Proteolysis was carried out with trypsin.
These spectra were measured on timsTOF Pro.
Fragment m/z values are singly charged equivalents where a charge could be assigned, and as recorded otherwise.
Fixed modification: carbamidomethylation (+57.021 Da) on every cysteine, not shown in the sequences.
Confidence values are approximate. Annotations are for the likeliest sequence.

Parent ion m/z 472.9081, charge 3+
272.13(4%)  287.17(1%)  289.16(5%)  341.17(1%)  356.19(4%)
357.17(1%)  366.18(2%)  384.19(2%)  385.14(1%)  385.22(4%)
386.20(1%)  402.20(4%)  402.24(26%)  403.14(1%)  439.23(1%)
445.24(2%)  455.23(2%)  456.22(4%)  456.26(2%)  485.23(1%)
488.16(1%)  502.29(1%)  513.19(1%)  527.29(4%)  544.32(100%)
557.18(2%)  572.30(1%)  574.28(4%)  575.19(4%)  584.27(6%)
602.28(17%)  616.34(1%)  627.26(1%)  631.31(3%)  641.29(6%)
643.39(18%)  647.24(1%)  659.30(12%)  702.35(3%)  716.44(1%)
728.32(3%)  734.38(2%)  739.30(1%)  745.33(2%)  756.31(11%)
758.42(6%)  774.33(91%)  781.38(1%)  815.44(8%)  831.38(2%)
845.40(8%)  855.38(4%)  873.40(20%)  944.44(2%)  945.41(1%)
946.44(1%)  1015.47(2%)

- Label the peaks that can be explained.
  {"y5": 544.32, "b8": 774.33, "y3": 402.24, "b9": 873.40, "y6": 643.39, "b6": 602.28, "b7": 659.30, "b8-H2O": 756.31, "a9": 845.40, "y8": 815.44, "y7": 758.42, "b7-H2O": 641.29, "b6-H2O": 584.27, "y2": 289.16, "b4": 402.20, "y3-NH3": 385.22, "a6": 574.28, "y5-NH3": 527.29, "b9-H2O": 855.38, "y2-NH3": 272.13, "a7": 631.31, "b4-H2O": 384.19, "b10": 944.44, "y4-NH3": 456.26, "b5-H2O": 455.23, "b11": 1015.47, "b3": 287.17, "internal SDAE": 403.14}

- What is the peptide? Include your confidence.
  * KASDAEGDVAALNR, 0.99

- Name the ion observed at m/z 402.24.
  m/z 402.24 is labelled y3, which refers to the last 3 residues (LNR), charge 1+.

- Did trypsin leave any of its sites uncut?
  Yes, 1; the enzyme did not cut after K1.